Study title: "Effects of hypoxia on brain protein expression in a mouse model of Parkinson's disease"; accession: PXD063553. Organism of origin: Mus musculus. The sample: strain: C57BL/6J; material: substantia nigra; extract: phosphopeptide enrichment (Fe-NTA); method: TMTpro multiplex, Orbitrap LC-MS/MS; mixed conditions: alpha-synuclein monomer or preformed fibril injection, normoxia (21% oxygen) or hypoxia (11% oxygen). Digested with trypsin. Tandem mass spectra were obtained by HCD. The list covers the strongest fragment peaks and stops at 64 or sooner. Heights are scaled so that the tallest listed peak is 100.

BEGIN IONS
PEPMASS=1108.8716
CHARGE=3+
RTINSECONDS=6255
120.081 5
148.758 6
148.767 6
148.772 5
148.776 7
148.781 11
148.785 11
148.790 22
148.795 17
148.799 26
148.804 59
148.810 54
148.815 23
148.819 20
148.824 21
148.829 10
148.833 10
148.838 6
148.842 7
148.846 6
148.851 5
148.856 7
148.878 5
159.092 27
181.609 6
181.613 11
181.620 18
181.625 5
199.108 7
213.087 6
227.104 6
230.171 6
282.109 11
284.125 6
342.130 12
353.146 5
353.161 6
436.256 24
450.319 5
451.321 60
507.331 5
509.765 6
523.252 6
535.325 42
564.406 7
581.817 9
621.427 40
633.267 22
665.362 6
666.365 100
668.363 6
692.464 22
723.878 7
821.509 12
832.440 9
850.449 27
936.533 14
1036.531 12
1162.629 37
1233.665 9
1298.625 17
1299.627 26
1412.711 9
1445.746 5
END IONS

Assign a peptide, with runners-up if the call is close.
(tmtpro)-MVMPSWFDLMGLS(ph)PDAPEDEAGIK(tmtpro)
Assignment confidence: 0.99

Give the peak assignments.
451.321: y1
564.406: y2
621.427: y3
692.464: y4
821.509: y5
936.533: y6
1162.629: y8
581.817: y8++
1233.665: y9
1445.746: y11
436.256: b1
535.325: b2
666.365: b3
850.449: b5
1036.531: b6
1298.625: b8
832.440: b5-H2O
507.331: a2
199.108: int PE-CO
213.087: int PD
227.104: int PE
284.125: int PDA
342.130: int PED
633.267: int PSWFD
120.081: Imm-F
159.092: Imm-W
1299.627: b8 isotope

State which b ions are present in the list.
b1, b2, b3, b5, b6 and b8.

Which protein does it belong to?
Acyl-protein thioesterase 2 (Lypla2, Q9WTL7), residues 70 to 93.

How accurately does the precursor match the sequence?
The deviation from the calculated m/z of 1108.8678 is +3.5 ppm.

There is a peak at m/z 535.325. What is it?
The peak at m/z 535.325 comes from b2, that is, the first 2 residues (MV), charge 1+.